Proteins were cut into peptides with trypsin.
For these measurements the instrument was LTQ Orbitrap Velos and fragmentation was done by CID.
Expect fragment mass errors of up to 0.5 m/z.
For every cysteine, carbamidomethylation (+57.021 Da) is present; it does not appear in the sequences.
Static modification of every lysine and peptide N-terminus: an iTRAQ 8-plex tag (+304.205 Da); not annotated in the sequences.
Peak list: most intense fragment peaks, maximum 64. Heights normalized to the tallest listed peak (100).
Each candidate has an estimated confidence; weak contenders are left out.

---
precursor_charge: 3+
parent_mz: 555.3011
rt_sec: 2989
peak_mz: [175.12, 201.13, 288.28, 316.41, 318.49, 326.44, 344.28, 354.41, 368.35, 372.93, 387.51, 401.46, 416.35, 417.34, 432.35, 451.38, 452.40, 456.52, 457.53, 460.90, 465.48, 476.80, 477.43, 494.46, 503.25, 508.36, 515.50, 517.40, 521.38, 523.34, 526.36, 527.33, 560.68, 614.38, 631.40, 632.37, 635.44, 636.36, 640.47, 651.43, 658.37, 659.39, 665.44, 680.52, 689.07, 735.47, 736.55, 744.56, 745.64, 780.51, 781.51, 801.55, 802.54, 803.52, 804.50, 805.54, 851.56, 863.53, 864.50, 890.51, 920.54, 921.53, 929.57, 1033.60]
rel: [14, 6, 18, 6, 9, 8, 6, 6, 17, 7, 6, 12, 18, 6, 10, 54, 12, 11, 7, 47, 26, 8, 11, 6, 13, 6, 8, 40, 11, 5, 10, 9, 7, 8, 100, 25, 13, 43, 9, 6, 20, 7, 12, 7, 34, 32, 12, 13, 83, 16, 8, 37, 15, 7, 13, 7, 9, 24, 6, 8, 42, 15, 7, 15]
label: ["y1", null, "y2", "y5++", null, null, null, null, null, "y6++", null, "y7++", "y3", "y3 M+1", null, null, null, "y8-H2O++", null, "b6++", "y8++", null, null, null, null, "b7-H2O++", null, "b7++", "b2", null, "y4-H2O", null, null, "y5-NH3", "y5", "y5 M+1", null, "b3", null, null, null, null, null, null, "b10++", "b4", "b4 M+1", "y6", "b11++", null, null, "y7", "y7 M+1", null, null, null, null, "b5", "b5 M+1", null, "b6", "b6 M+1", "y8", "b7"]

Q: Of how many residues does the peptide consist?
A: It contains 12 residues.

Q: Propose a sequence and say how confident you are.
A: SEDVQGISQQIR
Confidence in the match: high
Lower-ranked matches: none